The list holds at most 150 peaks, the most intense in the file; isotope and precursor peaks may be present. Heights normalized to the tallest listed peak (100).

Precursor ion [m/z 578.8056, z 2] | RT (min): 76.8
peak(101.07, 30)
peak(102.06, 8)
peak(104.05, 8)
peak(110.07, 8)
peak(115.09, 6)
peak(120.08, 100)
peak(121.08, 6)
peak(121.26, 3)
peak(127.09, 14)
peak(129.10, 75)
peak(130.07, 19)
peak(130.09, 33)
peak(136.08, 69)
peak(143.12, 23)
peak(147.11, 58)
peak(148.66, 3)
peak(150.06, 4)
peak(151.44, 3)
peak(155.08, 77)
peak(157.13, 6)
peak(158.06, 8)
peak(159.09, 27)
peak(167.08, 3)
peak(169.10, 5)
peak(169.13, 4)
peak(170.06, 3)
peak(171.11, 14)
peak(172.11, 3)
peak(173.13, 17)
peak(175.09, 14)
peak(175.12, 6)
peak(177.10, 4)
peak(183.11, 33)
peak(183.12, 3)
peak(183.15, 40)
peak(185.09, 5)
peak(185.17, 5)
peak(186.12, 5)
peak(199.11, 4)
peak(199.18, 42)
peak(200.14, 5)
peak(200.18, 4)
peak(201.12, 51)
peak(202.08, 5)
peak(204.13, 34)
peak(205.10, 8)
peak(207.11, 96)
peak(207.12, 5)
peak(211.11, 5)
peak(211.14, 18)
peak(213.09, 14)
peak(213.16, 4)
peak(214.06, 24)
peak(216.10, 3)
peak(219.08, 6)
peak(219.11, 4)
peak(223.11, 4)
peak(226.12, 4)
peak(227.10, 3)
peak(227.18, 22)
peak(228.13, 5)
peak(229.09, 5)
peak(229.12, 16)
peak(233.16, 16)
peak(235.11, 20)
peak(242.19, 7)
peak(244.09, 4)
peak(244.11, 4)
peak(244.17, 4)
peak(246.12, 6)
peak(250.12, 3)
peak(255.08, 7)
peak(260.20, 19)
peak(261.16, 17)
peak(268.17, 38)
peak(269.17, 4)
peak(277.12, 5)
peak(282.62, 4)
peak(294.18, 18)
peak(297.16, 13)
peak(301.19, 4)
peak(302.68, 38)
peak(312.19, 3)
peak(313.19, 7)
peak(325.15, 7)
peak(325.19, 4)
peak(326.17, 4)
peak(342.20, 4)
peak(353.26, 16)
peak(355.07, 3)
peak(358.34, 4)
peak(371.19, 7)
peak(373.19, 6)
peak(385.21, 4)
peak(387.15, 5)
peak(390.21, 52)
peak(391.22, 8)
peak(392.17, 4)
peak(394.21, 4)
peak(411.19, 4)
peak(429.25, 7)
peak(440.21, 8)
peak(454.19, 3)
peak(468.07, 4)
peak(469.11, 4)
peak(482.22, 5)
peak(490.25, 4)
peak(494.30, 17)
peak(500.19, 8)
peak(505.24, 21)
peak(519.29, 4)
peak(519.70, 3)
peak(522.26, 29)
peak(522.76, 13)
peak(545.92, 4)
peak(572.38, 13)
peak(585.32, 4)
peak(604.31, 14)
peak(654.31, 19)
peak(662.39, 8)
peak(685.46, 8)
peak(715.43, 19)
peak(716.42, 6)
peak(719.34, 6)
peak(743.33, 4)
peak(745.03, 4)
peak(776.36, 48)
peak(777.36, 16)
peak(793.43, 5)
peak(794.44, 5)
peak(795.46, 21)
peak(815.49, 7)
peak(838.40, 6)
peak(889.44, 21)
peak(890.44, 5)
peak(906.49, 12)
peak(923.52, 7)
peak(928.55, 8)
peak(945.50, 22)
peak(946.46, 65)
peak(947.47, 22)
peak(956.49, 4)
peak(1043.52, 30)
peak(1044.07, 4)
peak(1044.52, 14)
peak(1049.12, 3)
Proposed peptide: IPGLGDVDWGK
Match confidence: 99%
Matched intensity: 35%; Bond coverage: 10 of 10; Measured neutral mass: 1155.597 Da; Stretches of unproven order: none
Assigned peaks:
129.10	y1-H2O
130.09	y1-NH3
147.11	y1
159.09	imm. W
183.15	a2
186.12	y2-H2O
204.13	y2
211.14	b2
228.13	int(GLG)
268.17	b3
269.17	b3 isotope
325.19	int(PGLG)
373.19	y3-NH3
385.21	int(LGDV)
387.15	int(GDVD)
390.21	y3
391.22	y3 isotope
440.21	int(PGLGD)
505.24	y4
522.26	y10²⁺
522.76	y10²⁺ isotope
604.31	y5
719.34	y6
776.36	y7
777.36	y7 isotope
889.44	y8
890.44	y8 isotope
946.46	y9
947.47	y9 isotope
1043.52	y10
1044.52	y10 isotope

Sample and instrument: Methodological study of metaproteomics on mouse faeces, assessing sample preparation (with or without low speed centrifugation to remove debris) and data analysis strategies such as metagenome-derived versus single-organism databases and one- versus two-step searches. Metaproteome results are compared with metagenome taxonomy and function. Recorded for this sample: organism: mouse gut metagenome; material: faeces. Digestion protease: trypsin. Fragmentation by HCD; spectra measured on Q Exactive HF.